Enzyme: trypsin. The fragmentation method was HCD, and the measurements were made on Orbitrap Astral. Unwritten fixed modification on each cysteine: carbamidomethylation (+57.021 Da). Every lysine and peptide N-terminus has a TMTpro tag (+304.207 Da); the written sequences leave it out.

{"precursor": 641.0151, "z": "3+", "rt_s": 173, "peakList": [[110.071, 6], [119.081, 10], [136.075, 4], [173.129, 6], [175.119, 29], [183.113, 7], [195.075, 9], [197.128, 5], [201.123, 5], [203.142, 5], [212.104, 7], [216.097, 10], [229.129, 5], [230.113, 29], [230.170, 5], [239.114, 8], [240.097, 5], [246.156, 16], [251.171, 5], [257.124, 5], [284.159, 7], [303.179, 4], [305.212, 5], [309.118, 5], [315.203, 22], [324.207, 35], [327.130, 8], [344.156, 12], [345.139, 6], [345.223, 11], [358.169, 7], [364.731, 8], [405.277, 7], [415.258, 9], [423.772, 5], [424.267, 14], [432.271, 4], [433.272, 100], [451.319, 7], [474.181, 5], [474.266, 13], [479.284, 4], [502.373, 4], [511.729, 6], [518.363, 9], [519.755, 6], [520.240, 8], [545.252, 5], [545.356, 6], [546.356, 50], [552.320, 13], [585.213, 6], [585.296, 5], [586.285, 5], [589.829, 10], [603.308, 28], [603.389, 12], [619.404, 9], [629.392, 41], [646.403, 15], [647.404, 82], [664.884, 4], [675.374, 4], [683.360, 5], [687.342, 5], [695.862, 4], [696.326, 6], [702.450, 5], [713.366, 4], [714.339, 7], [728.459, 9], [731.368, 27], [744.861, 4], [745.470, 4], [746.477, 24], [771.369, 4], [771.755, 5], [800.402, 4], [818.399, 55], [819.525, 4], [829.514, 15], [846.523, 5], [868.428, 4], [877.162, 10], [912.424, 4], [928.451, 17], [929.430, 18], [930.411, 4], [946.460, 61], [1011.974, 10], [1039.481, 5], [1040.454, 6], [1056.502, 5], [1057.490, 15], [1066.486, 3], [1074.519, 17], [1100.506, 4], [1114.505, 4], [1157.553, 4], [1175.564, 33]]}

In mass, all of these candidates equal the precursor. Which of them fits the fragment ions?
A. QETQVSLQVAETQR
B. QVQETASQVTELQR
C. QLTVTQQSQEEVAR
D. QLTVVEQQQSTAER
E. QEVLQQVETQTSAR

C; QLTVTQQSQEEVAR.

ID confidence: very high, 99%
Peak assignments: {"173.129": "internal TV-CO", "175.119": "y1", "183.113": "internal TV-H2O", "201.123": "internal TV", "212.104": "internal TQ-H2O", "216.097": "internal QS", "229.129": "y2-NH3", "230.113": "internal TQ", "246.156": "y2", "257.124": "internal QQ", "305.212": "tag ion", "327.130": "internal SQE-H2O", "344.156": "internal QQS", "345.139": "internal SQE", "345.223": "y3", "358.169": "internal TQQ", "405.277": "a1", "433.272": "b1", "474.181": "internal SQEE", "474.266": "y4", "518.363": "a2", "546.356": "b2", "585.296": "y5-H2O", "586.285": "y5-NH3", "603.308": "y5", "619.404": "a3", "629.392": "b3-H2O", "647.404": "b3", "714.339": "y6-NH3", "728.459": "b4-H2O", "731.368": "y6", "746.477": "b4", "818.399": "y7", "829.514": "b5-H2O", "928.451": "y8-H2O", "929.430": "y8-NH3", "946.460": "y8", "1056.502": "y9-H2O", "1057.490": "y9-NH3", "1074.519": "y9", "1157.553": "y10-H2O", "1175.564": "y10"}